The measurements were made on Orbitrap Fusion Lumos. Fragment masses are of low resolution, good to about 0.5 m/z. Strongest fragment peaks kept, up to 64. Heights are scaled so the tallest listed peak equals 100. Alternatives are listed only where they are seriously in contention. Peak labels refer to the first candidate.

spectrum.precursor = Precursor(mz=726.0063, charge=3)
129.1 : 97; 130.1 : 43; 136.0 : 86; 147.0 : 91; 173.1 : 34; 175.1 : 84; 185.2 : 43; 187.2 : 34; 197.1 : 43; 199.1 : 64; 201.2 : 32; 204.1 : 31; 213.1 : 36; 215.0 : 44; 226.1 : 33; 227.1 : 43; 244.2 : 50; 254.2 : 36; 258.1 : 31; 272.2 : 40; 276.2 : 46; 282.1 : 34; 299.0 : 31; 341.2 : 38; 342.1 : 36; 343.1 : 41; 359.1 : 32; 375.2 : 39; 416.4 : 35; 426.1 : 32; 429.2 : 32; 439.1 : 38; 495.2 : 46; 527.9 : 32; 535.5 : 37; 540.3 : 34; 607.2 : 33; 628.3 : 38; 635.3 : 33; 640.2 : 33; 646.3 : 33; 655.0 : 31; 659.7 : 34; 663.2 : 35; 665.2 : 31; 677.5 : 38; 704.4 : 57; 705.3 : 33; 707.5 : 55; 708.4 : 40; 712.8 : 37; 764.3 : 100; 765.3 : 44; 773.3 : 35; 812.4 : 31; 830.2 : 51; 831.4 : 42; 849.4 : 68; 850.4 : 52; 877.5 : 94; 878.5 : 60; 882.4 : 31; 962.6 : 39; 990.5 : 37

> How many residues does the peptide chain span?
The peptide is 20 residues long.

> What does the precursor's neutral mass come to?
Evaluating 3 × (m/z − 1.00728) gives 2174.997 Da.

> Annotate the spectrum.
764.3: b8
129.1: a1 or y1-H2O
877.5: b9
147.0: y1
878.5: b9 isotope
704.4: y6
276.2: y2
495.2: b5
765.3: b8 isotope
375.2: y3
990.5: b10
254.2: b2
773.3: y7-H3PO4
226.1: a2
607.2: y5
705.3: y6 isotope

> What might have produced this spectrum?
1. RPGPSPDGLLEEGS[+79.9663]PTMVEK (high)

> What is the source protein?
Anoctamin-8 (Ano8, Q6PB70), residues 624 to 643.

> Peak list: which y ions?
y1, y2, y3, y5 and y6.

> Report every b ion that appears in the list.
b2, b5, b8, b9 and b10.

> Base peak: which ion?
m/z 764.3, ion b8, the first 8 residues (RPGPSPDG), charge 1+.